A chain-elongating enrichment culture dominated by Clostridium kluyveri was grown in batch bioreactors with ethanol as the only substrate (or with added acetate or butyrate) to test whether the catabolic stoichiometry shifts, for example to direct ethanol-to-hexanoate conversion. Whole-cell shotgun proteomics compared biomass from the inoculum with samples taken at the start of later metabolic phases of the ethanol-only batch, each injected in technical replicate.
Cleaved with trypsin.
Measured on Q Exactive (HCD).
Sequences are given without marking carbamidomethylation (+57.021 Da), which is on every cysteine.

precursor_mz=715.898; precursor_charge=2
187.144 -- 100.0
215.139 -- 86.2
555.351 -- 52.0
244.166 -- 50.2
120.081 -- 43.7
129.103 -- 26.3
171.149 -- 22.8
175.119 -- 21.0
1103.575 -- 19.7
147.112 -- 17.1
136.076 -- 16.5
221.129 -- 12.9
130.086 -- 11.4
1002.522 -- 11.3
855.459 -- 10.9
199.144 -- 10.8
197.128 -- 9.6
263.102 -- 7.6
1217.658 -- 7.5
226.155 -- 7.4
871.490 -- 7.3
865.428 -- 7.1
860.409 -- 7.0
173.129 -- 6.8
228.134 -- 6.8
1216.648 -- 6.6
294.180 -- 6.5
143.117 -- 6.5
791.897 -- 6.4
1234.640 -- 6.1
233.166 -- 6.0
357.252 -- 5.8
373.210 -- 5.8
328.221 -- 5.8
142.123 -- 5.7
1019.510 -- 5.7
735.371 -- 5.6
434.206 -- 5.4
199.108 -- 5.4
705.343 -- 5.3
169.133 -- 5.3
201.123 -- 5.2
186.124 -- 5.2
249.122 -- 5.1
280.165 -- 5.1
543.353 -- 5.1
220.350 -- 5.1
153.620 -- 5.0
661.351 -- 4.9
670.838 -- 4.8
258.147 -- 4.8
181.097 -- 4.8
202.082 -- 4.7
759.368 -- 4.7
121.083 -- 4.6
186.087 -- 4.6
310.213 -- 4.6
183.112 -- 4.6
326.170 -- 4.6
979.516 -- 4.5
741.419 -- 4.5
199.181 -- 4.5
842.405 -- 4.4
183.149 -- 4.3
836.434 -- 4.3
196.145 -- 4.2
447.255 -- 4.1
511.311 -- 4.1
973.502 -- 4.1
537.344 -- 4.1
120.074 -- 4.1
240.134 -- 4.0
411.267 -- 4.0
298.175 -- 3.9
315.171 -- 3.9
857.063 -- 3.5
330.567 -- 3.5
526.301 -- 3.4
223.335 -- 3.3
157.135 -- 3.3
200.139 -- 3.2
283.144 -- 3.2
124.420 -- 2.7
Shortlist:
1. TLITFNADPTLPK (near certain)
Molecular formula: C66H107N15O20
Matched intensity: 63%
Bonds covered: 10 of 12
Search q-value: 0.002
Measured neutral mass: 1429.781 Da
Order not shown by the fragments: T1-L2, A7-D8
Explained peaks: y1 = 147.112; y2 = 244.166; y3 = 357.252; y5 = 555.351; y7 = 741.419; y8 = 855.459; y9 = 1002.522; y10 = 1103.575; y11 = 1216.648; b2 = 215.139; b3 = 328.221; b9 = 973.502; y1-H2O = 129.103; y1-NH3 = 130.086; y2-H2O = 226.155; y5-H2O = 537.344; b2-H2O = 197.128; b3-H2O = 310.213; b4-H2O = 411.267; a2 = 187.144; internal-PT-H2O = 181.097; internal-NA = 186.087; internal-PT = 199.108; internal-TF-CO = 221.129; internal-TF = 249.122; internal-TFNA = 434.206; immonium F = 120.081; immonium F M+1 = 121.083; y11 M+1 = 1217.658